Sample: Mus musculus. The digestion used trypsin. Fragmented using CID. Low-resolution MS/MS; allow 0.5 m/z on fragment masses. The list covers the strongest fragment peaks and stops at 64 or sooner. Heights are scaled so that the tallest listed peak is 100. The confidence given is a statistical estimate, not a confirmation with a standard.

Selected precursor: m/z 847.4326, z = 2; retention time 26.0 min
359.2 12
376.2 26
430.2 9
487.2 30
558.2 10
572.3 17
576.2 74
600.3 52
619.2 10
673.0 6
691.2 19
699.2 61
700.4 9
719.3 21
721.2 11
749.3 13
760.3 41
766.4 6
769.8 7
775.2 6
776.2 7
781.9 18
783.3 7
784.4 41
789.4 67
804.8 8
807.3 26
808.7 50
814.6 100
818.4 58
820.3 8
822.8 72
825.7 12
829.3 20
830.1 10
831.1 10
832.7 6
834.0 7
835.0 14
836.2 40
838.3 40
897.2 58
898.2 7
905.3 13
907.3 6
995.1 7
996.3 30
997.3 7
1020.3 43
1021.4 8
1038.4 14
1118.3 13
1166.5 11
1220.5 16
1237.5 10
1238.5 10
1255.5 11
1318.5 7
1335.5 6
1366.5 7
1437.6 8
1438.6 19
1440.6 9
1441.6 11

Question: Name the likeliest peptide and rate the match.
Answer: [TMT6plex]-EAGIVHS[Phospho]DAEK[TMT6plex] (0.99)

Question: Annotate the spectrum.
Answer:
359.2: b1
376.2: y1
430.2: b2
487.2: b3
558.2: y3-H2O
572.3: a4
576.2: y3
600.3: b4
619.2: y10-H3PO4^2+
691.2: y4
699.2: b5
760.3: y5-H3PO4
818.4: b6-H2O
836.2: b6
838.3: precursor-H2O^2+
897.2: y6-H3PO4
898.2: y6-H3PO4 M+1
905.3: b7-H3PO4
995.1: y6
996.3: y7-H3PO4
997.3: y7-H3PO4 M+1
1020.3: b8-H3PO4
1021.4: b8-H3PO4 M+1
1118.3: b8
1166.5: y9-H3PO4
1220.5: b10-H3PO4
1237.5: y10-H3PO4
1335.5: y10

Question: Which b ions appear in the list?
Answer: b1, b2, b3, b4, b5, b6 and b8.

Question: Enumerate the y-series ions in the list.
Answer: y1, y3, y4, y6 and y10.